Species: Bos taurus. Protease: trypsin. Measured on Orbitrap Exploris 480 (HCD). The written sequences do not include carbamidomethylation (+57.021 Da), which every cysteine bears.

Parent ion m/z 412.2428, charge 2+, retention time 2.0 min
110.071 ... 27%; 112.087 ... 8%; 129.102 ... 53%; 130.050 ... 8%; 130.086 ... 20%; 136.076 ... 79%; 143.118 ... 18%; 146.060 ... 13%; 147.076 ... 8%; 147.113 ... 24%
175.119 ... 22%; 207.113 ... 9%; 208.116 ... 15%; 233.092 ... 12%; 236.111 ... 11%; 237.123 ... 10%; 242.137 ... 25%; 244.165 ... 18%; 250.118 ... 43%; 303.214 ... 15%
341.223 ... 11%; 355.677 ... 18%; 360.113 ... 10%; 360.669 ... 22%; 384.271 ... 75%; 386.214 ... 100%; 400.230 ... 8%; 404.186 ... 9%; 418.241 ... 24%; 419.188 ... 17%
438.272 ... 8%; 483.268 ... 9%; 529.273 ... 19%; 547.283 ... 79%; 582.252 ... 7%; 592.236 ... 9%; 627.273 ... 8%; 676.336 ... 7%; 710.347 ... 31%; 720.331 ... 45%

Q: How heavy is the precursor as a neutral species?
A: First m/z − 1.00728, then × 2: 822.471 Da.

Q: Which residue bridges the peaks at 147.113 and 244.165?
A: The residue matching the gap of 97.052 is proline (P), residue mass 97.053.

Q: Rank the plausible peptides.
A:
  RTQPPPK, highly likely

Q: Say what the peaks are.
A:
147.113,y1 +K
244.165,y2 +P
438.272,y4 +PP
386.214,b3 +RTQ
483.268,b4 +P
242.137,b4++
129.102,y1-H2O
130.086,y1-NH3
112.087,R-NH3 immonium

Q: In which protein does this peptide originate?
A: NADH dehydrogenase [ubiquinone] 1 alpha subcomplex subunit 7 (NDUFA7, Q05752), residues 34 to 40.

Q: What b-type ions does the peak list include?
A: b3 and b4.

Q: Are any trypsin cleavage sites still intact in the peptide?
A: 1; cleavage was missed after R1.

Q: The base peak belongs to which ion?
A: You are looking at b3 at m/z 386.214, which corresponds to the first 3 residues (RTQ), charge 1+.